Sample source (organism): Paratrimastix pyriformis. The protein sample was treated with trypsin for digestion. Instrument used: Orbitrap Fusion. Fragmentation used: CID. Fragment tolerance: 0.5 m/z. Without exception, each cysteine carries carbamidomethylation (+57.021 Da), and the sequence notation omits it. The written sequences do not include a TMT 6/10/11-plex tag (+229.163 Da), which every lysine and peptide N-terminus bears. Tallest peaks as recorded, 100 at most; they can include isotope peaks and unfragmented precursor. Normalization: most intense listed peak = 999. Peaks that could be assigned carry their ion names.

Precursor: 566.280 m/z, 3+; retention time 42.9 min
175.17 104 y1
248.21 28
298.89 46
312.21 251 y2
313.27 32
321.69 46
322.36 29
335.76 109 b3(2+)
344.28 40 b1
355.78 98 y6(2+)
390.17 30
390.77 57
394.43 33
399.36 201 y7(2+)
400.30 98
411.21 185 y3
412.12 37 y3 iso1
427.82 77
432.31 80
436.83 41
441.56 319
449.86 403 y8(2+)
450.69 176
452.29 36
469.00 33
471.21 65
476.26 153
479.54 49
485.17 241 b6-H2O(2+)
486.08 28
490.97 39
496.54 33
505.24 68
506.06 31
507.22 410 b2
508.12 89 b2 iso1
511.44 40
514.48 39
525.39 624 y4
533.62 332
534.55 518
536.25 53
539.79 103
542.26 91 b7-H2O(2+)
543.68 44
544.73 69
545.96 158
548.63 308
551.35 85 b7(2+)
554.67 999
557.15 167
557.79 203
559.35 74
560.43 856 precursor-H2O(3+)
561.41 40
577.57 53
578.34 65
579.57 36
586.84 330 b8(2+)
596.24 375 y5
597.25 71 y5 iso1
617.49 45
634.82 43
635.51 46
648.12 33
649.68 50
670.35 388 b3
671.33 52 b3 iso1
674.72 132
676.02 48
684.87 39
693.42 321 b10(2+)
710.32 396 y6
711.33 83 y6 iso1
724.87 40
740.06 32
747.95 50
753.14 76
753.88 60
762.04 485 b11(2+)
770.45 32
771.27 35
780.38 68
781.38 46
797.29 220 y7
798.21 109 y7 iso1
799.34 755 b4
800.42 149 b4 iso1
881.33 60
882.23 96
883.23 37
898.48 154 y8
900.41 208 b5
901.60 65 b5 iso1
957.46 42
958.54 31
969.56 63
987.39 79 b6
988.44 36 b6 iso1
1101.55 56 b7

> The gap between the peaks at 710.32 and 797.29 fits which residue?
Subtraction gives 86.97, which matches the residue mass of serine (S) (87.03).

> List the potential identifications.
1. NYYETSNANVHR [near certain]

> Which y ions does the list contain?
y1, y2, y3, y4, y5, y6, y7 and y8.

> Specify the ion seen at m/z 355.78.
The annotation at m/z 355.78 is y6(2+), which stands for the last 6 residues (NANVHR), charge 2+.